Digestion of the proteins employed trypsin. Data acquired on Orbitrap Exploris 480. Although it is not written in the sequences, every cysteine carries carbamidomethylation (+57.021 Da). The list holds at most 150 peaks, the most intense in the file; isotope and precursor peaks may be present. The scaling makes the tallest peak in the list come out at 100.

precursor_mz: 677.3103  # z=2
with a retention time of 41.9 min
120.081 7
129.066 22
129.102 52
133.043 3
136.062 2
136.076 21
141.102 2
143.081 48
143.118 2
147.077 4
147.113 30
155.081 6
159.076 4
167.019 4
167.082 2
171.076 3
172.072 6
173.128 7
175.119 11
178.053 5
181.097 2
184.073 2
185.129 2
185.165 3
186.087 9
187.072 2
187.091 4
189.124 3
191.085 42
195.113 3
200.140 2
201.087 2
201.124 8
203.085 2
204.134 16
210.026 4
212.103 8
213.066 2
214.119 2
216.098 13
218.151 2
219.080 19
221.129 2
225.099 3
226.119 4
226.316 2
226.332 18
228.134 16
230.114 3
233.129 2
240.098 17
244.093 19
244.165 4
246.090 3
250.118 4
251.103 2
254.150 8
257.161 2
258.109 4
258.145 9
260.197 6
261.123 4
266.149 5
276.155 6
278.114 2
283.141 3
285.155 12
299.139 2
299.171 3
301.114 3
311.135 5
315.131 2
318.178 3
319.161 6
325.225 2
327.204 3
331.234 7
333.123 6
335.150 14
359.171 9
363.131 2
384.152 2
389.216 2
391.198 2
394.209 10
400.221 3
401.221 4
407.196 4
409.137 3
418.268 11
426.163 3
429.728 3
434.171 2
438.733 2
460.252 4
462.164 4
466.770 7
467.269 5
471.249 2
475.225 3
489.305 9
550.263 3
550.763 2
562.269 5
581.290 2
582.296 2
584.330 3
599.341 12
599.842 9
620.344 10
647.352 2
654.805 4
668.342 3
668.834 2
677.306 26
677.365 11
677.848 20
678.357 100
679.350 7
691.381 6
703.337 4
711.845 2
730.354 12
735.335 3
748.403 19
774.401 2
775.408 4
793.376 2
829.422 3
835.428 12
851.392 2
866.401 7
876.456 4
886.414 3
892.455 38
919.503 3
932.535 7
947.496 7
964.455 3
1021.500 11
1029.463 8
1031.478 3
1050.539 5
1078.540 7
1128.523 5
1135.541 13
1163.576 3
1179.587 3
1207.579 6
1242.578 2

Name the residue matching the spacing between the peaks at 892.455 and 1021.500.
gap=129.045; residue=glutamate (E); residue mass=129.043

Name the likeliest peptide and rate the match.
1. SMNEGSGAMASALK [confident]

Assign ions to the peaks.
[(147.113, "y1+"), (260.197, "y2+"), (331.234, "y3+"), (418.268, "y4+"), (489.305, "y5+"), (620.344, "y6+"), (691.381, "y7+"), (748.403, "y8+"), (835.428, "y9+"), (892.455, "y10+"), (1021.500, "y11+"), (1135.541, "y12+"), (219.080, "b2+"), (333.123, "b3+"), (462.164, "b4+"), (129.102, "y1-H2O+"), (191.085, "a2+"), (434.171, "a4+"), (677.306, "precursor++"), (212.103, "internal-ASA-H2O"), (216.098, "internal-SGA"), (230.114, "internal-ASA"), (301.114, "internal-NEG")]

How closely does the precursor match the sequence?
Error -0.3 ppm vs. calculated m/z 677.3105.

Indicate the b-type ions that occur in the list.
b2, b3 and b4.

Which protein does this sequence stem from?
Mannose-6-phosphate isomerase (Mpi, Q68FX1), residues 182 to 195.